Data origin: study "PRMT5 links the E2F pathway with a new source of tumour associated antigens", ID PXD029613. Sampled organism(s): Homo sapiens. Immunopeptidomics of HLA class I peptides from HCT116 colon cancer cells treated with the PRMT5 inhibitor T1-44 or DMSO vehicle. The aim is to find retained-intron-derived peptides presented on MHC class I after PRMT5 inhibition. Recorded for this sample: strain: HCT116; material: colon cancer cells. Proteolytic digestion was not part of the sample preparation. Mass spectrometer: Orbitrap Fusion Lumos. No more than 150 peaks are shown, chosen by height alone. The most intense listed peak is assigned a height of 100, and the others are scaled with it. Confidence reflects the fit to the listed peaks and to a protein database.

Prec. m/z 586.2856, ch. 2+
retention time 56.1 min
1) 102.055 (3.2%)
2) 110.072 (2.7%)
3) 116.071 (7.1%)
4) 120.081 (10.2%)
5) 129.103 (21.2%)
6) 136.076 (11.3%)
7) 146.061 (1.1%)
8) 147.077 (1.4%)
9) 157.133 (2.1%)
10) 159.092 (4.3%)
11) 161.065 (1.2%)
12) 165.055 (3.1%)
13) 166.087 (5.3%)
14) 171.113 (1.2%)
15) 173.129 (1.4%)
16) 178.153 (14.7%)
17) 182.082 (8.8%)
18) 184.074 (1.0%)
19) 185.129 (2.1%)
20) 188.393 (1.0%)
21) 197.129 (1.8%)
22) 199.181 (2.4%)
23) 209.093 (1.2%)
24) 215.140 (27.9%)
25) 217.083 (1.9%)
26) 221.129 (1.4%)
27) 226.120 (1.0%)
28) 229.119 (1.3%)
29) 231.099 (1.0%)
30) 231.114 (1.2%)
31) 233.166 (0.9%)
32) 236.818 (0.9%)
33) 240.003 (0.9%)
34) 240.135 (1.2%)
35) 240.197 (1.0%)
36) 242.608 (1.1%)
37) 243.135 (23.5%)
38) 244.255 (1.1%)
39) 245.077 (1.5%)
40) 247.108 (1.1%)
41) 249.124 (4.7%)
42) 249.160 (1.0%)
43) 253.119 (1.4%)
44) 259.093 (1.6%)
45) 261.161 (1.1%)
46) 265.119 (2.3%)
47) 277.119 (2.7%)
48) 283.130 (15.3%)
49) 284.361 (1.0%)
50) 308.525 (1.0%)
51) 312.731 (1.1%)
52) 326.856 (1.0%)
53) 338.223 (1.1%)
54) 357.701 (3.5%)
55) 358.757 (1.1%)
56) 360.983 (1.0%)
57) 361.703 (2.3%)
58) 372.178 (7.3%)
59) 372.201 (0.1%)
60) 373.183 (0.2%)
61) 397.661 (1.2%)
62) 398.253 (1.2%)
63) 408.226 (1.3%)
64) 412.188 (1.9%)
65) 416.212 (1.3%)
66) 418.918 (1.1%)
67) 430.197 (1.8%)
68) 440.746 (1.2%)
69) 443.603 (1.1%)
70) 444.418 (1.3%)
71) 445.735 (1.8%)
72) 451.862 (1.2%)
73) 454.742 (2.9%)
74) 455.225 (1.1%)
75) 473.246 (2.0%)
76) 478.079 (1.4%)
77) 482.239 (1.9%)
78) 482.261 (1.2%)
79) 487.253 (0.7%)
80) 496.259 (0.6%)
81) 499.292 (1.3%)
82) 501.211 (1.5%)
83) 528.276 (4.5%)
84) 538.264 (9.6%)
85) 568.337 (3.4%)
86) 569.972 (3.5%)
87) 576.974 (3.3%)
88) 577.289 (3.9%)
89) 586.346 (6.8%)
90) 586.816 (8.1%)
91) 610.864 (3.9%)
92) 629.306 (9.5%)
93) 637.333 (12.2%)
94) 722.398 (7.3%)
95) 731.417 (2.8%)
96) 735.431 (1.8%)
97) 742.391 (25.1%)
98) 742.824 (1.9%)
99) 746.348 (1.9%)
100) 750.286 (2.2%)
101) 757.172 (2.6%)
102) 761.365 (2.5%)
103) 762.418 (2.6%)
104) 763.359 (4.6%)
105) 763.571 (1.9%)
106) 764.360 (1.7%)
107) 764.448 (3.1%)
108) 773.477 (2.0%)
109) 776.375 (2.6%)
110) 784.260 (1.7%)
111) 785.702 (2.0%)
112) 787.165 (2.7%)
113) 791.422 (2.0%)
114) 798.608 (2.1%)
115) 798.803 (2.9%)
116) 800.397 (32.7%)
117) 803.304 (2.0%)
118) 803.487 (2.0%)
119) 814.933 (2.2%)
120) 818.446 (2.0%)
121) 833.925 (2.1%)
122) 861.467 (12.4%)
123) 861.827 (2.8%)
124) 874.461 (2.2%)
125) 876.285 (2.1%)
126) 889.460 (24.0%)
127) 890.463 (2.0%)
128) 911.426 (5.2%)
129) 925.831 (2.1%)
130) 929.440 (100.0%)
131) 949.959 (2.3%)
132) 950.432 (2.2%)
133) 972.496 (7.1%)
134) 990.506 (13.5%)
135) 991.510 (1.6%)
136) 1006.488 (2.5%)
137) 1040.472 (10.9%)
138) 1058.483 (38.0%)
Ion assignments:
- 166.087: y1 +F
- 253.119: y2 +S
- 538.264: y4 +RE
- 637.333: y5 +V
- 800.397: y6 +Y
- 929.440: y7 +E
- 1058.483: y8 +E
- 243.135: b2 +LE
- 372.178: b3 +E
- 1006.488: b8
- 911.426: y7-H2O
- 1040.472: y8-H2O
- 215.140: a2
- 217.083: ES internal
- 231.099: EE-CO internal
- 259.093: EE internal
- 373.183: RES internal
- 102.055: E immonium
- 120.081: F immonium
- 136.076: Y immonium
Peptide matches: {"LEEYVRESF": "almost certain, 99%"}
Molecular formula: C53H78N12O18; Monoisotopic mass: 1170.5557 Da; Precursor error: +0.8 ppm; Intensity explained: 45%; Bond coverage: 7 of 8; Protein match: Large proline-rich protein BAG6 (BAG6, P46379); Residues: 815-823; Taxon: Homo sapiens; Measured neutral mass: 1170.557 Da
Further peaks fit a co-eluting peptide: KTDHFIFTY (2+), giving y1 182.082, y2 283.130, y3 430.197, b4 482.239, b5 629.306, b6 742.391, b7 889.460, b8 990.506